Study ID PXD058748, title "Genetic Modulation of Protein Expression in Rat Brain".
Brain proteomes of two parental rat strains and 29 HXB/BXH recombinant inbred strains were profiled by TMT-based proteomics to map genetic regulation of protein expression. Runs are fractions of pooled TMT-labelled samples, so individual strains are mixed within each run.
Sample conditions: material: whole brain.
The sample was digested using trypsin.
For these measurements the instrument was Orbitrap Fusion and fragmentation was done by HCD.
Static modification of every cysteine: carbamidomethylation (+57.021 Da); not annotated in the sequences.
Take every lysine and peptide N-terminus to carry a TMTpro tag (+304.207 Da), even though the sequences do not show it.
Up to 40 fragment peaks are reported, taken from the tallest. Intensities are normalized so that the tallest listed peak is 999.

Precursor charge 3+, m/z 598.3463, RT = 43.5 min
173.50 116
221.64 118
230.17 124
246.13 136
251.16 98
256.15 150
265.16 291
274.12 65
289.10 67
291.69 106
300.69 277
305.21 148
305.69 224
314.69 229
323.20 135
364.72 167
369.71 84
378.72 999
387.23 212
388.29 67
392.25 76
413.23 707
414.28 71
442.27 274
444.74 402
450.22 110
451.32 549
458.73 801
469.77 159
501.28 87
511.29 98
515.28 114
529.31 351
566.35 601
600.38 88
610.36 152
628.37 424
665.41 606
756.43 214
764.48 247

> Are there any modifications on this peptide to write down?
Nope.

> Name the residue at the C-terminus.
K (lysine).

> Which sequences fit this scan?
HSVQCLVVDK
Confidence in the match: 99%
Runners-up: -

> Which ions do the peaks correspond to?
378.72 (b4²⁺), 458.73 (b5²⁺), 665.41 (y3), 566.35 (y2), 451.32 (y1), 628.37 (b3), 529.31 (b2), 265.16 (b2²⁺), 442.27 (b1), 764.48 (y4), 314.69 (b3²⁺), 305.69 (b3-H2O²⁺), 756.43 (b4), 610.36 (b3-H2O), 256.15 (b2-H2O²⁺), 305.21 (cleaved tag), 246.13 (internal-CL-CO), 221.64 (b1²⁺), 515.28 (b6²⁺), 450.22 (b5-NH3²⁺), 511.29 (b2-H2O), 600.38 (a3), 369.71 (b4-H2O²⁺), 414.28 (a1), 289.10 (internal-QC), 274.12 (internal-CL)

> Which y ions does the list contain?
y1, y2, y3 and y4.

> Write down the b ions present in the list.
b1, b2, b3, b4, b5 and b6.

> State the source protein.
Rab proteins geranylgeranyltransferase component A 1 (Chm, P37727), residues 399 to 408.

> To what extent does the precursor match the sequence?
We calculate m/z 598.3460, so the error is +0.5 ppm.